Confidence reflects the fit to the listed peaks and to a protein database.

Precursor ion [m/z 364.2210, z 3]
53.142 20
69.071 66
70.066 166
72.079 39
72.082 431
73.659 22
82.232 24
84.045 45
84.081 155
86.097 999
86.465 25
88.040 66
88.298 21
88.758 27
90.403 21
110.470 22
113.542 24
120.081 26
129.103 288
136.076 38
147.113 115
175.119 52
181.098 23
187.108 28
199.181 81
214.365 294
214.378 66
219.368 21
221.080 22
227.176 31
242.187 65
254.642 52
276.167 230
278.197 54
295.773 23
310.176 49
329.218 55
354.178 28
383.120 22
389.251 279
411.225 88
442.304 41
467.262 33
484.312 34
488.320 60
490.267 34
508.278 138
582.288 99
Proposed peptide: ILKEVPTYK
Confidence: secure
Lower-ranked matches: none
Molecular formula: C52H87N11O14
Monoisotopic mass: 1089.6434 Da
Precursor mass error: -2.0 ppm
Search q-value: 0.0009
Precursor neutral mass: 1089.641 Da
Stretches of unproven order: K3-E4
Peak assignments: 70.066 = immonium P; 72.082 = immonium V; 84.045 = immonium E-H2O; 84.081 = immonium K-NH3; 86.097 = immonium L/I; 129.103 = y1-H2O; 136.076 = immonium Y; 147.113 = y1; 199.181 = a2; 227.176 = b2; 242.187 = internal LK; 254.642 = y4 2+; 310.176 = y2; 411.225 = y3; 484.312 = b4; 490.267 = y4-H2O; 508.278 = y4

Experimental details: Sampled organism(s): Cryptococcus neoformans VNI. Recorded for this sample: strain: clinical isolate 2807 (VNI); material: cytoplasmic protein extract of yeast cells; medium: minimal medium. Digestion enzyme: trypsin. Data were collected on Q Exactive HF.